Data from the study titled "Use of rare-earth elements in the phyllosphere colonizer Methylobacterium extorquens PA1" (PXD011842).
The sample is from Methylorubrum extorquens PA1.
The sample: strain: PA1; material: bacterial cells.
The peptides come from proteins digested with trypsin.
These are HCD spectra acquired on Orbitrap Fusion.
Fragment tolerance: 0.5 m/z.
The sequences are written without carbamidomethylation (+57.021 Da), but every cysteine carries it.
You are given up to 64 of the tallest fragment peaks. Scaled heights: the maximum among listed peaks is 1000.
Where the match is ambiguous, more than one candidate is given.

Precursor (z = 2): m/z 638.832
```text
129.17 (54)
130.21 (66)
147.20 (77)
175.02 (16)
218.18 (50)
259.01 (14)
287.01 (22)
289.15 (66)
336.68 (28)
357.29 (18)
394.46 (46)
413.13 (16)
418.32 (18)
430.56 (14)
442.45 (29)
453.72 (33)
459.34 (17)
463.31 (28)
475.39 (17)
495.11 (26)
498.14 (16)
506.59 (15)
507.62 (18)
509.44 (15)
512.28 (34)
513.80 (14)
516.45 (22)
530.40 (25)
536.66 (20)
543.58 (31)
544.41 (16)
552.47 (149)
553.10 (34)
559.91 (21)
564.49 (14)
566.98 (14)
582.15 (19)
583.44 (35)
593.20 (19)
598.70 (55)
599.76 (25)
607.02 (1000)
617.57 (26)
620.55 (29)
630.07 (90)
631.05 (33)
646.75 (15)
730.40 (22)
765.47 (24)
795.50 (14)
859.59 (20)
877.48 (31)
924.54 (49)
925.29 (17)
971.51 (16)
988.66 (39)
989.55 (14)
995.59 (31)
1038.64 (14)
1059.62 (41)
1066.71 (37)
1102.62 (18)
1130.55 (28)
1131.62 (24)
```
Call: RILEAM(ox)EEAAK (confidence 99%)
Modifications: oxidation on M6 | Backbone bonds with an ion: 7 of 10 | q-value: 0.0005 | Stretches of unproven order: R1-E4
Ions assigned: 147.20 -> y1, 218.18 -> y2, 289.15 -> y3, 418.32 -> y4, 765.47 -> y7, 512.28 -> b4, 583.44 -> b5, 730.40 -> b6, 988.66 -> b8, 1059.62 -> b9, 1130.55 -> b10, 130.21 -> y1-NH3, 877.48 -> y8-NH3, 630.07 -> precursor-H2O^2, 1131.62 -> b10 13C